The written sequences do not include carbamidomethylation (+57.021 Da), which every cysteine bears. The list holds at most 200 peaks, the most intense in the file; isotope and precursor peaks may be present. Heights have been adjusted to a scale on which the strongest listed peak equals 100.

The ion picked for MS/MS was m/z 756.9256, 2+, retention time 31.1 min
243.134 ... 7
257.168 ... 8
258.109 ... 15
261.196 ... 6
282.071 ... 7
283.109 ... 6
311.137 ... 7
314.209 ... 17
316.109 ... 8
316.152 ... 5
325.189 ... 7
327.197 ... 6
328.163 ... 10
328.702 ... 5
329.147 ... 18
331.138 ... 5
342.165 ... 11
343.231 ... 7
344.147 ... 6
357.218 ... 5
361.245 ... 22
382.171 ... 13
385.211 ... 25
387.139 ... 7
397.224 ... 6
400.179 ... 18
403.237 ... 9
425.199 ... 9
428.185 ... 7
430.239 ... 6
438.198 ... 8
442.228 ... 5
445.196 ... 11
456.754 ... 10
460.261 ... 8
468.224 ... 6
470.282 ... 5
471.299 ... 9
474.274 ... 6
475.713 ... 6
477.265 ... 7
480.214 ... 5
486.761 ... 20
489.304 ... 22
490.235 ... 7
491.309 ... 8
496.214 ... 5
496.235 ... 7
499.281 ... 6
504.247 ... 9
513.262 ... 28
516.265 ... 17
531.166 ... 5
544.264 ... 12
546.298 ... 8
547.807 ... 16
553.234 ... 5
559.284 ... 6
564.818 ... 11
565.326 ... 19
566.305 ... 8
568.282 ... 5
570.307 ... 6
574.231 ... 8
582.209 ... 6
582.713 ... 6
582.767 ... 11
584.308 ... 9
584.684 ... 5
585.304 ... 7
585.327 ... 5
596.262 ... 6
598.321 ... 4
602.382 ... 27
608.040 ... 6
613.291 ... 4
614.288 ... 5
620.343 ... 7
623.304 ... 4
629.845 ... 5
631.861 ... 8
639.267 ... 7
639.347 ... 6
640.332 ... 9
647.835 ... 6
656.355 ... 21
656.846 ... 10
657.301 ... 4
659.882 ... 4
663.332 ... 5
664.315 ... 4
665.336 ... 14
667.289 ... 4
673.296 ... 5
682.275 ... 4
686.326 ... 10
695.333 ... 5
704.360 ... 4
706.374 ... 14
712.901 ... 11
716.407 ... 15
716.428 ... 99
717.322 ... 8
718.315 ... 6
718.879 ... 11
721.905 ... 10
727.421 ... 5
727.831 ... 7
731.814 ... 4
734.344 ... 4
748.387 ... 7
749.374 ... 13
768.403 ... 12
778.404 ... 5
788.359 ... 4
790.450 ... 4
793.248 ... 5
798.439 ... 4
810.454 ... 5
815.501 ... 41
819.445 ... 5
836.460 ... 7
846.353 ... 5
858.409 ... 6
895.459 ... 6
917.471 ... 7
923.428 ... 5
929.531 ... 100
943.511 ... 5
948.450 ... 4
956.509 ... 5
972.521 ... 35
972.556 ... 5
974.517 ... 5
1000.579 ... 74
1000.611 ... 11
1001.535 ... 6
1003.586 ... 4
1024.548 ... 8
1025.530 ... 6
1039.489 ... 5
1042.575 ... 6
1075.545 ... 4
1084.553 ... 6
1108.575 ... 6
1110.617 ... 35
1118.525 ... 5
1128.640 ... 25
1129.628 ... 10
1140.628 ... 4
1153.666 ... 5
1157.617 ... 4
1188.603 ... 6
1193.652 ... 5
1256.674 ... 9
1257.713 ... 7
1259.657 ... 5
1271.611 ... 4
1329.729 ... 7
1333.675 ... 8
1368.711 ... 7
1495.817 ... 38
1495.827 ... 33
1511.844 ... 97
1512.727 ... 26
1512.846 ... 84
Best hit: ALAEQANVNIQTLK, 99%
Monoisotopic mass: 1511.8308 Da | Error: +3.9 ppm | Explained intensity: 38% | Protein match: HTH cro/C1-type domain-containing protein (BruAb1_0267, Q57FB2) | Position in protein: 21-34 | Protein's organism: Brucella abortus | Neutral mass: 1511.837 Da
Fragment assignments: 311.137 is int. AEQ-H2O, 328.163 is int. NVN, 329.147 is int. AEQ, 343.231 is y3-H2O, 361.245 is y3, 385.211 is b4, 442.228 is int. LAEQ, 456.754 is y8-NH3(2+), 471.299 is y4-H2O, 489.304 is y4, 496.235 is b5-NH3, 513.262 is b5, 564.818 is y10(2+), 566.305 is b6-H2O, 584.308 is b6, 602.382 is y5, 620.343 is y11-H2O(2+), 656.355 is y12-NH3(2+), 712.901 is y13-NH3(2+), 716.428 is y6, 815.501 is y7, 929.531 is y8, 1000.579 is y9, 1024.548 is b10, 1110.617 is y10-H2O, 1128.640 is y10, 1512.846 is p

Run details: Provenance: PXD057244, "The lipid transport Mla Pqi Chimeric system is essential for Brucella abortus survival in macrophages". The sample was taken from Brucella abortus. The sample: material: cell lysate; extract: Strep-tag affinity pull-down of MpcA (MagStrep XT beads). Digestion of the proteins employed trypsin. Data acquired on timsTOF Pro.